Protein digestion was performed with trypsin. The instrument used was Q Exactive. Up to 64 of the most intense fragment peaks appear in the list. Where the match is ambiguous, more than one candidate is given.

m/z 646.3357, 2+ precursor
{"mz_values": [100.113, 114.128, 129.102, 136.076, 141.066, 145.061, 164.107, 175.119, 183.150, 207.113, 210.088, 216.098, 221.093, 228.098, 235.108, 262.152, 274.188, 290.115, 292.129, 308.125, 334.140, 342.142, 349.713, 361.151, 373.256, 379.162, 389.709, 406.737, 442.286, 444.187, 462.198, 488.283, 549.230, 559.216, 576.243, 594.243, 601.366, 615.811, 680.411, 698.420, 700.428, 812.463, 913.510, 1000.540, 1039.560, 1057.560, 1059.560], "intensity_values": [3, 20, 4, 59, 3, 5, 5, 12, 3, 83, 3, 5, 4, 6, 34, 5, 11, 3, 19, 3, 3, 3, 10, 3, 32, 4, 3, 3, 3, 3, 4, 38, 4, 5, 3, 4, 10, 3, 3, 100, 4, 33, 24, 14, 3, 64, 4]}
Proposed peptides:
#1 AYGSTNPIN(deam)VVR, probability 0.99
Formula: C56H90N16O19; Error: +0.0 ppm; Matched intensity: 86%; Backbone bonds with an ion: 10 of 11; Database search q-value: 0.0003; Precursor neutral mass: 1290.657 Da
Labelled peaks: 175.12 (y1), 274.19 (y2), 373.26 (y3), 488.28 (y4), 601.37 (y5), 698.42 (y6), 349.71 (y6++), 812.46 (y7), 406.74 (y7++), 913.51 (y8), 1000.54 (y9), 1057.56 (y10), 235.11 (b2), 292.13 (b3), 379.16 (b4), 1039.56 (y10-H2O), 361.15 (b4-H2O), 462.20 (b5-H2O), 576.24 (b6-H2O), 207.11 (a2), 145.06 (int(GS)), 216.10 (int(TN)), 221.09 (int(YG)), 290.12 (int(YGS-H2O)), 308.13 (int(YGS)), 136.08 (imm Y)